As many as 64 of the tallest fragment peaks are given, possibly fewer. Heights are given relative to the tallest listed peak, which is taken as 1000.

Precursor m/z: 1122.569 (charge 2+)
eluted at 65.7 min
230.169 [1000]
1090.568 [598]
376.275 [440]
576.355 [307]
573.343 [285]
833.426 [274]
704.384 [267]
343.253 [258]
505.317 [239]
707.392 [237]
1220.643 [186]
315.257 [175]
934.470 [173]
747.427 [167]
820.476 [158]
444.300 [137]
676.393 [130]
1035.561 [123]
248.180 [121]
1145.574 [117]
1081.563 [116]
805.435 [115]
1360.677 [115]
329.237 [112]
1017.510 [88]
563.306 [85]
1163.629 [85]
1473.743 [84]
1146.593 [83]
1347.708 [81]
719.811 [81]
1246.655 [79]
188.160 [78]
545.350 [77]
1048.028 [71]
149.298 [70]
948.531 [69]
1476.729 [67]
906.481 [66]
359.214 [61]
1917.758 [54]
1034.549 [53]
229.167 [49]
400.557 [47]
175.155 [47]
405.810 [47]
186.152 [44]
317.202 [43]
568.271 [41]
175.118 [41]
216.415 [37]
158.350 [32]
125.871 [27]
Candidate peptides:
1. [+229.1629]-LTEMETM[+15.9949]QSQLMAEK[+229.1629] - high
Modified residues: a TMT 6/10/11-plex tag on the N-terminus, oxidation on M7 and a TMT 6/10/11-plex tag on K15 | Chemical formula: C88[13C]8H164N20[15N]2O32S3 | Monoisotopic mass: 2243.1253 Da | Intensity explained: 74% | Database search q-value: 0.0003 | From protein: Myosin-9 (Myh9, Q8VDD5) | Species: Mus musculus | Neutral mass: 2243.123 Da | Order not shown by the fragments: none
Fragment annotation: 230.169: cleaved tag | 1090.568: parent-CH4SO++ | 376.275: y1 | 576.355: y3 | 573.343: b3 | 833.426: b5 | 704.384: b4 | 343.253: b1 | 505.317: y2 | 707.392: y4 | 315.257: a1 | 934.470: b6 | 820.476: y5 | 444.300: b2 | 1035.561: y7 | 1145.574: b8-CH4SO | 805.435: a5 | 1017.510: b7-CH4SO | 1163.629: y8 | 1473.743: b11-CH4SO | 1146.593: y8-NH3 | 1347.708: y10-CH4SO | 1246.655: y9-CH4SO | 545.350: a3 | 948.531: y6 | 906.481: a6

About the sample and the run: Species in the dataset: Homo sapiens and Mus musculus. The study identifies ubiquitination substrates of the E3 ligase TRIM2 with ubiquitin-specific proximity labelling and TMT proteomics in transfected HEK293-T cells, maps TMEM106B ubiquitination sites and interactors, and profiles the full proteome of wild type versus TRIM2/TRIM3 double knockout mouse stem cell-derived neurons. Experimental condition: method: TMT isobaric labelling, high pH reversed-phase fractionation, nanoLC-MS/MS DDA; fraction: fraction 11. Enzyme used for proteolysis: trypsin. Precursor fragmentation: HCD.